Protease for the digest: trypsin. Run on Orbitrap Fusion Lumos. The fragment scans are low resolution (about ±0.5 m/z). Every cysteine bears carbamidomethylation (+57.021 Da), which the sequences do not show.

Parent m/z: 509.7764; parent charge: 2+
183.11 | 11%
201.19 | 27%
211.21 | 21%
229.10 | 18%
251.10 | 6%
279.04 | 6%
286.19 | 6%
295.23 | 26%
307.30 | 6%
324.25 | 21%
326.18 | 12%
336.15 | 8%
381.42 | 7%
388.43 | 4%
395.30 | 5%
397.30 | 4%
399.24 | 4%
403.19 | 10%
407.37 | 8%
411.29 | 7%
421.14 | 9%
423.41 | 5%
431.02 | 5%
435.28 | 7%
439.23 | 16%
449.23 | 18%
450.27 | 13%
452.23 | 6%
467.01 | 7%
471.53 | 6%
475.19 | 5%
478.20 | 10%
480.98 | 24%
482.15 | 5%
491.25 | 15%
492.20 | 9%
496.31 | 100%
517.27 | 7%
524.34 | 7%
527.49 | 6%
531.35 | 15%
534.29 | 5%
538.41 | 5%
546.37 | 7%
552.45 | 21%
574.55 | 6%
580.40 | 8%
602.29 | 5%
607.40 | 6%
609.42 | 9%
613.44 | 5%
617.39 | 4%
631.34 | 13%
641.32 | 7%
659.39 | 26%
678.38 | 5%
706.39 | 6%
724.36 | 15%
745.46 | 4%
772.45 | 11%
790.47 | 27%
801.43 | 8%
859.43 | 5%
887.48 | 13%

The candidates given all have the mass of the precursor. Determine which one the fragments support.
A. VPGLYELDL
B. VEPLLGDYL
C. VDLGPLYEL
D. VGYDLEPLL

Candidate B: VEPLLGDYL.

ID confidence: confident, 99%
Labelled peaks: 201.19 a2 | 211.21 b2-H2O | 229.10 b2 | 295.23 y2 | 326.18 b3 | 411.29 a4 | 439.23 b4 | 449.23 y4-H2O | 524.34 a5 | 534.29 b5-H2O | 552.45 b5 | 580.40 y5 | 609.42 b6 | 706.39 b7-H2O | 724.36 b7 | 772.45 y7-H2O | 790.47 y7 | 887.48 b8